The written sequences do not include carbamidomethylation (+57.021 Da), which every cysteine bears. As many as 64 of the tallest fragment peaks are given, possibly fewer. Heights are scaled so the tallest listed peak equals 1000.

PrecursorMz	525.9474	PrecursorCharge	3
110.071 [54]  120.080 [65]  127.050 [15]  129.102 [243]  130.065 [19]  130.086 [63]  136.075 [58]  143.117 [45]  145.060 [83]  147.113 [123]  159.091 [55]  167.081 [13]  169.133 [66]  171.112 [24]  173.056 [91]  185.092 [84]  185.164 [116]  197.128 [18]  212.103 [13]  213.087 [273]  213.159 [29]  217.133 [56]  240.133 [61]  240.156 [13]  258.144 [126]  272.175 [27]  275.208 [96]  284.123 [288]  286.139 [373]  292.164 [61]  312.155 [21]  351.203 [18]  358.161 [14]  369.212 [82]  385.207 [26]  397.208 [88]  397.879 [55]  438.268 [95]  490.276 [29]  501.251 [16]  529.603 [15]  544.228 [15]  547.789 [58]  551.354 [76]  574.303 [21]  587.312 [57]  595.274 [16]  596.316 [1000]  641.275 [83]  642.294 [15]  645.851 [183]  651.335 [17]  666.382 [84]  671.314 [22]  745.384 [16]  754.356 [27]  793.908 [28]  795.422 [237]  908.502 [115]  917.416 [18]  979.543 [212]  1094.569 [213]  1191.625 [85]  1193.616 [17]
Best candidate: N(+0.98)GIVPDAIEDIYKK
Probability correct: 0.98
Formula: C71H114N16O24
Intensity explained: 86%
Bonds covered: 12 of 13
Taxon: Nezara viridula
Matched peaks: 129.102 -> y1-H2O; 130.086 -> y1-NH3; 136.075 -> imm(Y); 143.117 -> GI-CO internal; 145.060 -> a2; 147.113 -> y1; 169.133 -> VP-CO internal; 171.112 -> GI internal; 173.056 -> b2; 185.092 -> PD-CO internal; 185.164 -> IV-CO internal; 197.128 -> VP internal; 213.087 -> PD internal; 213.159 -> IV internal; 258.144 -> a3; 275.208 -> y2; 284.123 -> PDA internal; 286.139 -> b3; 292.164 -> YK internal; 312.155 -> VPD internal; 358.161 -> IED internal; 385.207 -> b4; 397.208 -> PDAI internal; 438.268 -> y3; 490.276 -> y8++; 547.789 -> y9++; 551.354 -> y4; 587.312 -> y10-H2O++; 596.316 -> y10++; 641.275 -> PDAIED internal; 645.851 -> y11++; 666.382 -> y5; 795.422 -> y6; 908.502 -> y7; 979.543 -> y8; 1094.569 -> y9; 1191.625 -> y10

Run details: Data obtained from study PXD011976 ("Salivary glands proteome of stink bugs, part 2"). The sample comes from Nezara viridula. Experimental condition: material: salivary glands; sex and stage: mature female; extract: soluble protein extract, trypsin digest. Peptides were generated by digestion with trypsin. The data come from Q Exactive Plus.